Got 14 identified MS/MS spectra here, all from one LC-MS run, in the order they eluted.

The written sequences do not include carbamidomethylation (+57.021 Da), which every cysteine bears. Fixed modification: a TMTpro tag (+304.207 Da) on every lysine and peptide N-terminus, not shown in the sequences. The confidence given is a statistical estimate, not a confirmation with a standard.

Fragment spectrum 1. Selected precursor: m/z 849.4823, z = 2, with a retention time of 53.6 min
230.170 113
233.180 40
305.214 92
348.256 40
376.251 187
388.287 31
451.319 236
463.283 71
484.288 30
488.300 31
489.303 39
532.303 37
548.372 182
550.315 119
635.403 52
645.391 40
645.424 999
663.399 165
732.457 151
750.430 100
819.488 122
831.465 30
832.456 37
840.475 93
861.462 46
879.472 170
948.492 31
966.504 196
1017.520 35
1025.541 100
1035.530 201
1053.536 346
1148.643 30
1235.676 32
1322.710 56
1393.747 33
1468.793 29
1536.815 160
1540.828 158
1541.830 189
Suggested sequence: ASSLSESSPPK (prob. 99%)
Precursor mass error: +0.5 ppm | Protein's organism: Homo sapiens | Precursor neutral mass: 1696.950 Da
Fragment annotation:
* 451.319 = y1
* 548.372 = y2
* 645.424 = y3
* 732.457 = y4
* 819.488 = y5
* 1148.643 = y8
* 1235.676 = y9
* 1322.710 = y10
* 376.251 = b1
* 463.283 = b2
* 550.315 = b3
* 663.399 = b4
* 750.430 = b5
* 879.472 = b6
* 966.504 = b7
* 1053.536 = b8
* 532.303 = b3-H2O
* 645.391 = b4-H2O
* 861.462 = b6-H2O
* 948.492 = b7-H2O
* 1035.530 = b8-H2O
* 348.256 = a1
* 635.403 = a4
* 1025.541 = a8
* 840.475 = precursor-H2O++
* 305.214 = intact tag

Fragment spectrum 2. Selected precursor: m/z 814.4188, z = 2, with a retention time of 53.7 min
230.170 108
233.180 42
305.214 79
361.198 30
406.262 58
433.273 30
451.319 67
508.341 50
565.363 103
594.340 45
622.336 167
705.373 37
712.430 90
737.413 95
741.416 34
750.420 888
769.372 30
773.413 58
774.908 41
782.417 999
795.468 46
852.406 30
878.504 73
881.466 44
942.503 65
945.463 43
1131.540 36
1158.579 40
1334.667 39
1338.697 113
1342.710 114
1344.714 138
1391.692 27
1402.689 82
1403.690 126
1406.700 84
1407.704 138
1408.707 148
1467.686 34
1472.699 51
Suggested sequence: TTDM(+15.99)M(+15.99)FGGK (prob. 90%)
Precursor mass error: -0.7 ppm | Protein's organism: Homo sapiens | Precursor neutral mass: 1626.823 Da
Fragment annotation:
* 451.319 = y1
* 508.341 = y2
* 565.363 = y3
* 712.430 = y4
* 406.262 = b1
* 622.336 = b3
* 769.372 = b4
* 795.468 = y5-CH4SO
* 942.503 = y6-CH4SO
* 1158.579 = y8-CH4SO
* 705.373 = b4-CH4SO
* 852.406 = b5-CH4SO
* 594.340 = a3
* 782.417 = precursor-CH4SO++
* 305.214 = intact tag

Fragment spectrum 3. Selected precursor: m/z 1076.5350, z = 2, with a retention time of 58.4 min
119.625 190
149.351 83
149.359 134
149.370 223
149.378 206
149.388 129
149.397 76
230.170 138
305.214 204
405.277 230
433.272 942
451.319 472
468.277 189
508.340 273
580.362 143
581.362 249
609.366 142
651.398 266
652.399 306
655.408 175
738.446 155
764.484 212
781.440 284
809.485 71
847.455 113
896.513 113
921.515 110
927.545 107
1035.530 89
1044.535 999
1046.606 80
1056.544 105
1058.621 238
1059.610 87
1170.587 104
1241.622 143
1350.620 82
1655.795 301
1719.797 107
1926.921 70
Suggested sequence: QPTSEANCSAM(+15.99)FGK (prob. 90%)
Precursor mass error: -1.5 ppm | Protein's organism: Homo sapiens | Precursor neutral mass: 2151.055 Da
Fragment annotation:
* 451.319 = y1
* 508.340 = y2
* 655.408 = y3
* 1719.797 = y13
* 433.272 = b1
* 1350.620 = b10
* 738.446 = y4-CH4SO
* 809.485 = y5-CH4SO
* 896.513 = y6-CH4SO
* 1056.544 = y7-CH4SO
* 1170.587 = y8-CH4SO
* 1241.622 = y9-CH4SO
* 1655.795 = y13-CH4SO
* 405.277 = a1
* 1044.535 = precursor-CH4SO++
* 305.214 = intact tag

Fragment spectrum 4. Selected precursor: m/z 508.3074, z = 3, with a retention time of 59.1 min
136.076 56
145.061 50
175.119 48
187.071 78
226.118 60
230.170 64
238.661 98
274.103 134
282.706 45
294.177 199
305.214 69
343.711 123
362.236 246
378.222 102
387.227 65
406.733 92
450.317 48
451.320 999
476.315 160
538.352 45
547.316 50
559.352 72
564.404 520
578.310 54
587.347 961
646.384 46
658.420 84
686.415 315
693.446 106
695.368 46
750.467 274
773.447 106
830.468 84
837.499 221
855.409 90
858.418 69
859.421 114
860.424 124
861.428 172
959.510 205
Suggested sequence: GPQVSGELK (prob. 99%)
Precursor mass error: -0.5 ppm | Protein's organism: Homo sapiens | Precursor neutral mass: 1521.900 Da
Fragment annotation:
* 451.320 = y1
* 564.404 = y2
* 282.706 = y2++
* 693.446 = y3
* 750.467 = y4
* 837.499 = y5
* 362.236 = b1
* 587.347 = b3
* 686.415 = b4
* 773.447 = b5
* 830.468 = b6
* 959.510 = b7
* 559.352 = a3
* 658.420 = a4
* 145.061 = int SG
* 187.071 = int GE
* 226.118 = int PQ
* 274.103 = int SGE
* 305.214 = intact tag

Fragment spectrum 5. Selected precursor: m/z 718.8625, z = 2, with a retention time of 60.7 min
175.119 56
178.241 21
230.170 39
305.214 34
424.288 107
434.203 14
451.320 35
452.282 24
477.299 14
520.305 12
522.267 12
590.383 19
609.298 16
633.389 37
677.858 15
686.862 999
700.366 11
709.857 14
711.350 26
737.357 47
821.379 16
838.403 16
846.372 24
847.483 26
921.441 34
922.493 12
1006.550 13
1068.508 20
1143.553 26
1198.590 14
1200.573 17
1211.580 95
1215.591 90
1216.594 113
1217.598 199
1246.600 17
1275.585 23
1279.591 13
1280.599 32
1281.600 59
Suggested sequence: FM(+15.99)TQSAFER (prob. 90%)
Precursor mass error: +1.0 ppm | Protein's organism: Homo sapiens | Precursor neutral mass: 1435.710 Da
Fragment annotation:
* 175.119 = y1
* 522.267 = y4
* 609.298 = y5
* 737.357 = y6
* 838.403 = y7
* 452.282 = b1
* 700.366 = b3
* 434.203 = y3-NH3
* 821.379 = y7-NH3
* 921.441 = y8-CH4SO
* 922.493 = b6-CH4SO
* 424.288 = a1
* 686.862 = precursor-CH4SO++
* 709.857 = precursor-H2O++
* 305.214 = intact tag

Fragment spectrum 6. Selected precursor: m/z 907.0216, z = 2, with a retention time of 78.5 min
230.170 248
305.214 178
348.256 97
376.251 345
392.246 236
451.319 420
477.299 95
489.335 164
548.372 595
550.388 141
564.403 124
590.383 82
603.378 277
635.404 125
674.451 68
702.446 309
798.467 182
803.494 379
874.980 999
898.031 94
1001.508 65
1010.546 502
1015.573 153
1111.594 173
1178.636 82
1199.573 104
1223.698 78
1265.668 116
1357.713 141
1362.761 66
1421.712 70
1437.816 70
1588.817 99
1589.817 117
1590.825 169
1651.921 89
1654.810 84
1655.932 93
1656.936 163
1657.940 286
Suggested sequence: ALNVTPDYSPK (prob. 99%)
Precursor mass error: +0.4 ppm | Protein's organism: Homo sapiens | Precursor neutral mass: 1812.029 Da
Fragment annotation:
* 451.319 = y1
* 548.372 = y2
* 635.404 = y3
* 798.467 = y4
* 1010.546 = y6
* 1111.594 = y7
* 376.251 = b1
* 489.335 = b2
* 603.378 = b3
* 702.446 = b4
* 803.494 = b5
* 1015.573 = b7
* 1178.636 = b8
* 1265.668 = b9
* 348.256 = a1
* 674.451 = a4
* 305.214 = intact tag

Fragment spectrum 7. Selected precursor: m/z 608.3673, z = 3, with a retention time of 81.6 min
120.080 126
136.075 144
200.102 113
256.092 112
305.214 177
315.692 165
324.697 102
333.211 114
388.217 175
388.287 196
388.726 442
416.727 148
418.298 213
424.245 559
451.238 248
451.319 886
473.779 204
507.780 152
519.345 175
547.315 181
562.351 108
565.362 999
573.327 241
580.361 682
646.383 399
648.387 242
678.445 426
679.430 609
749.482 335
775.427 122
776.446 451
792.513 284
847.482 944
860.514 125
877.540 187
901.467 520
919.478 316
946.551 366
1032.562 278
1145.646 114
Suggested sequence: LTEQAVQAINK (prob. 99%)
Precursor mass error: -0.5 ppm | Protein's organism: Homo sapiens | Precursor neutral mass: 1822.080 Da
Fragment annotation:
* 451.319 = y1
* 565.362 = y2
* 678.445 = y3
* 749.482 = y4
* 877.540 = y5
* 418.298 = b1
* 519.345 = b2
* 648.387 = b3
* 776.446 = b4
* 847.482 = b5
* 946.551 = b6
* 1145.646 = b8
* 860.514 = y5-NH3
* 200.102 = int QA
* 305.214 = intact tag

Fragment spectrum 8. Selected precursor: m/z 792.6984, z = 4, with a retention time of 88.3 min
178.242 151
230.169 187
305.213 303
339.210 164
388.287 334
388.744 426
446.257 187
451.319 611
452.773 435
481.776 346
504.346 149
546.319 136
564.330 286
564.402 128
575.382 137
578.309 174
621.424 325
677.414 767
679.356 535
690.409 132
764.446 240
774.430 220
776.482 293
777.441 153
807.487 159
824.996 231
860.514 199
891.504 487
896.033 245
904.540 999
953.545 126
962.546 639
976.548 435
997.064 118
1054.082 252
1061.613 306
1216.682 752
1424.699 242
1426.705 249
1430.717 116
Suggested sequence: ATSLVDAVNSDAAKPSQPGEGLK (prob. 99%)
Precursor mass error: -0.3 ppm | Protein's organism: Homo sapiens | Precursor neutral mass: 3166.764 Da
Fragment annotation:
* 451.319 = y1
* 564.402 = y2
* 621.424 = y3
* 807.487 = y5
* 904.540 = y6
* 452.773 = y6++
* 1216.682 = y9
* 824.996 = y10++
* 860.514 = y11++
* 896.033 = y12++
* 953.545 = y13++
* 997.064 = y14++
* 1054.082 = y15++
* 564.330 = b3
* 677.414 = b4
* 776.482 = b5
* 891.504 = b6
* 962.546 = b7
* 1061.613 = b8
* 976.548 = b14++
* 546.319 = b3-H2O
* 504.346 = int AK
* 575.382 = int AAK
* 690.409 = int DAAK
* 305.213 = intact tag

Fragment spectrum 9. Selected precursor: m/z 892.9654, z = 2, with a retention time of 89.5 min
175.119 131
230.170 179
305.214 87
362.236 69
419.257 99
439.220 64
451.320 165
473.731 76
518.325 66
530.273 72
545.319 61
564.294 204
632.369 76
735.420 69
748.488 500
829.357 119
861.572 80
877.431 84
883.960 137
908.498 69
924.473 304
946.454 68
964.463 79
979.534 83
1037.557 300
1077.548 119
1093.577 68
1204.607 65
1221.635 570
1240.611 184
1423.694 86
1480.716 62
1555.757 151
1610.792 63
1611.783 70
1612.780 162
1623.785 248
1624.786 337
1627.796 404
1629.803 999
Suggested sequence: GSDQNASLYWLAR (prob. 99%)
Precursor mass error: -0.9 ppm | Protein's organism: Homo sapiens | Precursor neutral mass: 1783.916 Da
Fragment annotation:
* 175.119 = y1
* 545.319 = y4
* 908.498 = y7
* 979.534 = y8
* 1093.577 = y9
* 1221.635 = y10
* 1423.694 = y12
* 362.236 = b1
* 564.294 = b3
* 877.431 = b6
* 964.463 = b7
* 1077.548 = b8
* 1240.611 = b9
* 1204.607 = y10-NH3
* 946.454 = b7-H2O
* 883.960 = precursor-H2O++
* 305.214 = intact tag

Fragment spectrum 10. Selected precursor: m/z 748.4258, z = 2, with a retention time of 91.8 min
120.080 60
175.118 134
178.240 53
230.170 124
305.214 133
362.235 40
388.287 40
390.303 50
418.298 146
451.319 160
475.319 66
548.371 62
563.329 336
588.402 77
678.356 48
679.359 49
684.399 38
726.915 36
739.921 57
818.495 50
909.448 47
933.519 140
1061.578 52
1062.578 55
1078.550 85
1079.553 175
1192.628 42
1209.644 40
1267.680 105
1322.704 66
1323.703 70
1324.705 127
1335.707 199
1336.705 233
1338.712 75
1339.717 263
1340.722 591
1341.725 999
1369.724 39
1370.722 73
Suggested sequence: LGLTEDQFIR (prob. 99%)
Precursor mass error: +0.2 ppm | Protein's organism: Homo sapiens | Precursor neutral mass: 1494.837 Da
Fragment annotation:
* 175.118 = y1
* 563.329 = y4
* 678.356 = y5
* 1078.550 = y9
* 418.298 = b1
* 475.319 = b2
* 588.402 = b3
* 818.495 = b5
* 933.519 = b6
* 1061.578 = b7
* 390.303 = a1
* 120.080 = immonium F
* 305.214 = intact tag
* 1062.578 = b7 isotope

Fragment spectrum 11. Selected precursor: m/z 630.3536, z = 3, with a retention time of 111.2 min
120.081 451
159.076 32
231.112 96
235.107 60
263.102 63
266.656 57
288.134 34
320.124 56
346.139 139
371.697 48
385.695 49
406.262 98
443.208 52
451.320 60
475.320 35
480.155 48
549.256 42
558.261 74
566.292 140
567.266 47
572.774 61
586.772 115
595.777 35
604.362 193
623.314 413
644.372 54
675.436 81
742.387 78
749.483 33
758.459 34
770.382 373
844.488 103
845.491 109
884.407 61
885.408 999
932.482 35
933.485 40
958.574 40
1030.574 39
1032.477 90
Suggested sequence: GLEPCAISIEVLGAR (prob. 90%)
Precursor mass error: -1.2 ppm | Protein's organism: Homo sapiens | Precursor neutral mass: 1888.039 Da
Fragment annotation:
* 644.372 = y6
* 844.488 = y8
* 475.320 = b2
* 604.362 = b3
* 932.482 = b6
* 845.491 = y8 isotope
* 933.485 = b6 isotope

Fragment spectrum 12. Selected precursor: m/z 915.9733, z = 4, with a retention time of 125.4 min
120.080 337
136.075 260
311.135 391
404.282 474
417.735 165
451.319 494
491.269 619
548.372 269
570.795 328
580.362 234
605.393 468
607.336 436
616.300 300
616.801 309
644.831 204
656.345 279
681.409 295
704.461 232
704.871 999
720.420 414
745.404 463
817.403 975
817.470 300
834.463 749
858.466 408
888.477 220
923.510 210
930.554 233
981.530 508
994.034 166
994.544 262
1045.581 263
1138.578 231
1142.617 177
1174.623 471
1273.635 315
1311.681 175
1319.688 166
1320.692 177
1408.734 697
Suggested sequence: STNINFYEISSDGNVPSIVHSFEDVGPK (prob. 90%)
Precursor mass error: +1.0 ppm | Protein's organism: Homo sapiens | Precursor neutral mass: 3659.864 Da
Fragment annotation:
* 451.319 = y1
* 548.372 = y2
* 605.393 = y3
* 704.461 = y4
* 1319.688 = y9
* 858.466 = y13++
* 607.336 = b3
* 720.420 = b4
* 834.463 = b5
* 981.530 = b6
* 1273.635 = b8
* 120.080 = immonium F
* 136.075 = immonium Y
* 1320.692 = y9 isotope
Likely co-fragmented peptide: VPEDPTQCFLLFANQTEK (3+, m/z 915.82): y2 580.362, y3 681.409, b4 745.404, y5 923.510, y6 994.544

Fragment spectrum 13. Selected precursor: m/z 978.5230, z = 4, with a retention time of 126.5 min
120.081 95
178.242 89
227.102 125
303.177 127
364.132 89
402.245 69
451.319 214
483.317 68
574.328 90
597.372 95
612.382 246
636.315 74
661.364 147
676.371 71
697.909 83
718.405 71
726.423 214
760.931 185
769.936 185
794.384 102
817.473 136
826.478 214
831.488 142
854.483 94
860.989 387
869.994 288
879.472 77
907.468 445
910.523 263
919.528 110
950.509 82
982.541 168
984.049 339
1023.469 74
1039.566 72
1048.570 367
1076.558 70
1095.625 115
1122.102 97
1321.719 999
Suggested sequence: KLDLDNSGSLSVEEFM(+15.99)SLPELQQNPLVQR (prob. 99%)
Precursor mass error: -0.4 ppm | Protein's organism: Homo sapiens | Precursor neutral mass: 3910.063 Da
Fragment annotation:
* 303.177 = y2
* 402.245 = y3
* 612.382 = y5
* 726.423 = y6
* 854.483 = y7
* 982.541 = y8
* 1095.625 = y9
* 1321.719 = y11
* 661.364 = y11++
* 483.317 = b3++
* 597.372 = b5++
* 697.909 = b7++
* 769.936 = b9++
* 826.478 = b10++
* 869.994 = b11++
* 919.528 = b12++
* 984.049 = b13++
* 1048.570 = b14++
* 1122.102 = b15++
* 760.931 = b9-H2O++
* 817.473 = b10-H2O++
* 860.989 = b11-H2O++
* 910.523 = b12-H2O++
* 1039.566 = b14-H2O++
* 227.102 = int PE
* 120.081 = immonium F

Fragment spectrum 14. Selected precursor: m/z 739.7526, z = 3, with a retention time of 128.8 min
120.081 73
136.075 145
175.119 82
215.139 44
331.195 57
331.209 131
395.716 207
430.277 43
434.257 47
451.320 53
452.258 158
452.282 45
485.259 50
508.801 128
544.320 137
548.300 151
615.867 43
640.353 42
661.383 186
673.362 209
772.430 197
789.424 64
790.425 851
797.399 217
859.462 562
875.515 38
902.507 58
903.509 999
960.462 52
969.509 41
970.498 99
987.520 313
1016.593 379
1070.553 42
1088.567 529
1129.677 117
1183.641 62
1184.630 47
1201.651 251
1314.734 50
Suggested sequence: ENLELILTQSVENVGVR (prob. 99%)
Precursor mass error: +1.0 ppm | Protein's organism: Homo sapiens | Precursor neutral mass: 2216.236 Da
Fragment annotation:
* 175.119 = y1
* 331.209 = y3
* 430.277 = y4
* 544.320 = y5
* 673.362 = y6
* 772.430 = y7
* 859.462 = y8
* 987.520 = y9
* 1088.567 = y10
* 1201.651 = y11
* 1314.734 = y12
* 434.257 = b1
* 548.300 = b2
* 661.383 = b3
* 790.425 = b4
* 903.509 = b5
* 1016.593 = b6
* 1129.677 = b7
* 969.509 = y9-H2O
* 970.498 = y9-NH3
* 485.259 = y9-H2O++
* 1070.553 = y10-H2O
* 1183.641 = y11-H2O
* 1184.630 = y11-NH3
* 875.515 = a5
* 215.139 = int LT

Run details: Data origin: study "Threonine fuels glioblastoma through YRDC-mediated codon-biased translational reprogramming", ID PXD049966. Origin (species): Homo sapiens. Cell pellets lysed in NP-40 buffer with protease and phosphatase inhibitors; 50 µg protein trypsin-digested, TMTpro labelled, fractionated, and analysed on an Orbitrap Fusion Lumos with MS2 acquisition. Sample conditions: strain: GSC456; material: glioblastoma stem cells; health: glioblastoma; fraction: 04. Proteolysis was carried out with trypsin. Run on Orbitrap Fusion Lumos, fragmented with HCD.